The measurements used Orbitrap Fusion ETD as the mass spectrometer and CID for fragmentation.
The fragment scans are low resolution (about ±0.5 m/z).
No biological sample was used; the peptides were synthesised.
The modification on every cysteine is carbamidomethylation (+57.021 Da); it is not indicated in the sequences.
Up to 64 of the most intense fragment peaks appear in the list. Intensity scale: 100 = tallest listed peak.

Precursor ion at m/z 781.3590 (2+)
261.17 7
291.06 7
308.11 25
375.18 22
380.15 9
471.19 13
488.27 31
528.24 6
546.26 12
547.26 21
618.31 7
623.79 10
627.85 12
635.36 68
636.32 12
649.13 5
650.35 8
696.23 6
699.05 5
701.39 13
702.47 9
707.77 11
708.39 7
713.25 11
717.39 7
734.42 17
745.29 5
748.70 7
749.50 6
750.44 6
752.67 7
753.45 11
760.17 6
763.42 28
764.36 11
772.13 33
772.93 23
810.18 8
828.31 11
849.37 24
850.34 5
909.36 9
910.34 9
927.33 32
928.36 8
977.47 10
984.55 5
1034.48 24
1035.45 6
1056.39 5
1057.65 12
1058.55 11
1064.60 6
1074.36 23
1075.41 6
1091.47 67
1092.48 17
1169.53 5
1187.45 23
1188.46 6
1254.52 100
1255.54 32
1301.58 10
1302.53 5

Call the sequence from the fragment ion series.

Precursor: m/z 781.3590; charge: 2+; neutral mass: 1560.703 Da.

y-ion ladder, read starting at the C-terminus, from H2O plus a proton (19.018):
y2 261.17: +242.15 = maybe E + L/I, or K/Q + N; order not shown
y3 375.18: +114.01 = N
y4 488.27: +113.09 = L/I
y5 635.36: +147.09 = F
y6 734.42: +99.06 = V
y7 849.37: +114.95 = D
y8 977.47: +128.10 = K/Q
y9 1034.48: +57.01 = G
y10 1091.47: +56.99 = G
y11 1254.52: +163.05 = Y
Intact peptide (MH+) less the final y ion: 307.19 = maybe C(+57.02) + F, or C(+57.02) + M(+15.99); order not shown

b series, read from the N-terminus, starting from a proton (1.007):
b2 308.11: +307.10 = maybe C(+57.02) + F, or C(+57.02) + M(+15.99); order not shown
b3 471.19: +163.08 = Y
b4 528.24: +57.05 = G
b6 713.25: +185.01 = maybe A + N, or G + K/Q; order not shown
b7 828.31: +115.06 = D
b8 927.33: +99.02 = V
b9 1074.36: +147.03 = F
b10 1187.45: +113.09 = L/I
b11 1301.58: +114.13 = N
Whole peptide (MH+, less water) minus the last b ion: 242.12 = maybe E + L/I, or K/Q + N; order not shown

Combined: [gap 307.10]YGG(K/Q)DVFLN[gap 242.15]. These steps give only the mass of each gap. Each L may be isoleucine.

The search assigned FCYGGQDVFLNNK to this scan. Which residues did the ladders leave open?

The gap of 307.10 is FC[+57.0215], calculated 307.099.
The gap of 242.15 is NK, calculated 242.138.
Calculated mass 1560.703 Da; observed 1560.703 Da.

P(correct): 99%
Peaks accounted for:
- 261.17: y2+
- 375.18: y3+
- 488.27: y4+
- 635.36: y5+
- 734.42: y6+
- 849.37: y7+
- 977.47: y8+
- 1034.48: y9+
- 1091.47: y10+
- 546.26: y10++
- 1254.52: y11+
- 627.85: y11++
- 707.77: y12++
- 308.11: b2+
- 471.19: b3+
- 528.24: b4+
- 713.25: b6+
- 828.31: b7+
- 927.33: b8+
- 1074.36: b9+
- 1187.45: b10+
- 1301.58: b11+
- 618.31: y5-NH3+
- 717.39: y6-NH3+
- 291.06: b2-NH3+
- 696.23: b6-NH3+
- 810.18: b7-H2O+
- 909.36: b8-H2O+
- 910.34: b8-NH3+
- 1056.39: b9-H2O+
- 1169.53: b10-H2O+
- 772.13: p-H2O++
- 636.32: y5+ isotope
- 850.34: y7+ isotope
- 928.36: b8+ isotope
- 1035.45: y9+ isotope
- 1075.41: b9+ isotope
- 1092.48: y10+ isotope
- 1188.46: b10+ isotope
- 1255.54: y11+ isotope
- 1302.53: b11+ isotope